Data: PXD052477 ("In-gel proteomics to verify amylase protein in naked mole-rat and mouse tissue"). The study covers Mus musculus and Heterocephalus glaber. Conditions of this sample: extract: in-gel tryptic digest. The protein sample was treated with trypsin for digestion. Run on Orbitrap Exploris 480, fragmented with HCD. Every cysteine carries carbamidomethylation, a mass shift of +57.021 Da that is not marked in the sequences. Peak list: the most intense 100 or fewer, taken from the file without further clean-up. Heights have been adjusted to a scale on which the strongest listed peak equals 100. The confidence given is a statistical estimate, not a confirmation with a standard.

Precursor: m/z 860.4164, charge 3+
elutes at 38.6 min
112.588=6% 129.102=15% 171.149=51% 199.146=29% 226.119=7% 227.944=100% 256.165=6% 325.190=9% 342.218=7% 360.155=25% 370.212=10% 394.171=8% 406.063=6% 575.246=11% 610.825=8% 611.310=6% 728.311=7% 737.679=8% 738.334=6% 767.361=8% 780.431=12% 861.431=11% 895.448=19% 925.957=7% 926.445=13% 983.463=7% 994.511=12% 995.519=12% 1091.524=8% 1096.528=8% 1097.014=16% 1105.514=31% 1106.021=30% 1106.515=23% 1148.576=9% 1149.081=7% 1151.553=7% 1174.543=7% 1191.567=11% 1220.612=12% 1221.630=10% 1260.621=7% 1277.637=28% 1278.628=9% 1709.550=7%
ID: VVGNPFDSQTEQGPQ(deam)VDETQFKK
P(correct): 0.95
Elemental formula: C112H171N29O41
Calculated monoisotopic mass: 2578.2187 Da
Precursor error: +3.3 ppm
Explained intensity: 61%
Cleavages seen: 11 of 22
From protein: aldehyde dehydrogenase (NAD(+)) (Aldh2, G5AKU7)
Precursor neutral mass: 2578.227 Da
Marked peaks: 129.102 y1-H2O, 171.149 a2, 199.146 b2, 256.165 b3, 360.155 internal PFD, 370.212 b4, 575.246 internal PFDSQ, 610.825 y10++, 780.431 y6, 895.448 y7, 925.957 y16++, 926.445 b9-H2O, 983.463 y17++, 994.511 y8, 995.519 y8 isotope, 1096.528 y19-H2O++, 1097.014 y19-NH3++, 1105.514 y19++, 1106.021 y19++ isotope, 1106.515 y19++ 2nd isotope, 1174.543 b11, 1220.612 y10, 1260.621 y11-NH3, 1277.637 y11